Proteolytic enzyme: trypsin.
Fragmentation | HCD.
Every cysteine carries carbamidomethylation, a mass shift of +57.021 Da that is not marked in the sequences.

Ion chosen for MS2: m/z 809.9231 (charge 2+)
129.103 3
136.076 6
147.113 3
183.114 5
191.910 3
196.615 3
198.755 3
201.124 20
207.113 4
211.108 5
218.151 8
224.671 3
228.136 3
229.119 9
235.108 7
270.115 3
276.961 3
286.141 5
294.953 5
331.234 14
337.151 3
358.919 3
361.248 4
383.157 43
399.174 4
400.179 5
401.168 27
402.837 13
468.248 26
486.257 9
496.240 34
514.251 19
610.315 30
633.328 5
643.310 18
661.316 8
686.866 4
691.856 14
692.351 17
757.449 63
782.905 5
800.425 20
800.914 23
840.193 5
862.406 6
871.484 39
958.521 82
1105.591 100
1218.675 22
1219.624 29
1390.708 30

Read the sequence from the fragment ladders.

A precursor at m/z 809.9231 with charge 2+ means a neutral mass of 1617.832 Da.

Reading from the C-terminal end, the y series starts at water plus a proton (19.018):
y1 147.113: +128.095 = K
y2 218.151: +71.038 = A
y3 331.234: +113.083 = L/I
y ion 757.449: +426.215 = an unread stretch
y ion 871.484: +114.035 = N
y ion 958.521: +87.037 = S
y ion 1105.591: +147.070 = F
y ion 1218.675: +113.084 = L/I
y ion 1390.708: +172.033 = tentatively D + G, order unknown
From the final y ion to the full peptide (MH+): 228.13 = tentatively D + L/I, or E + V, order unknown

The b series is read from the N-terminus and starts from a proton (1.007):
b2 229.119: +228.112 = tentatively D + L/I, or E + V, or M + P, order unknown
b3 286.141: +57.022 = G
b4 401.168: +115.027 = D
b5 514.251: +113.083 = L/I
b6 661.316: +147.065 = F
b8 862.406: +201.090 = tentatively N + S, order unknown

Putting the steps together: (228.112 Da)GDLFSN(426.215 Da)LAK. This is not a full sequence. L = Leu or Ile.

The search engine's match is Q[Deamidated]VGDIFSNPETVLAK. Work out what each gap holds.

Q[Deamidated]V accounts for the 228.112 gap (calc. 228.111).
PETV accounts for the 426.215 gap (calc. 426.211).
The whole peptide comes to 1617.825 Da, against 1617.832 measured.

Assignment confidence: 0.99
Peak identities:
  129.10 y1-H2O
  147.11 y1
  201.12 a2
  207.11 int(FS-CO)
  211.11 b2-H2O
  218.15 y2
  229.12 b2
  235.11 int(FS)
  286.14 b3
  331.23 y3
  383.16 b4-H2O
  401.17 b4
  486.26 a5
  496.24 b5-H2O
  514.25 b5
  633.33 a6
  643.31 b6-H2O
  661.32 b6
  686.87 y13-H2O++
  757.45 y7
  800.91 precursor-H2O++
  862.41 b8
  871.48 y8
  958.52 y9
  1105.59 y10
  1218.68 y11
  1390.71 y13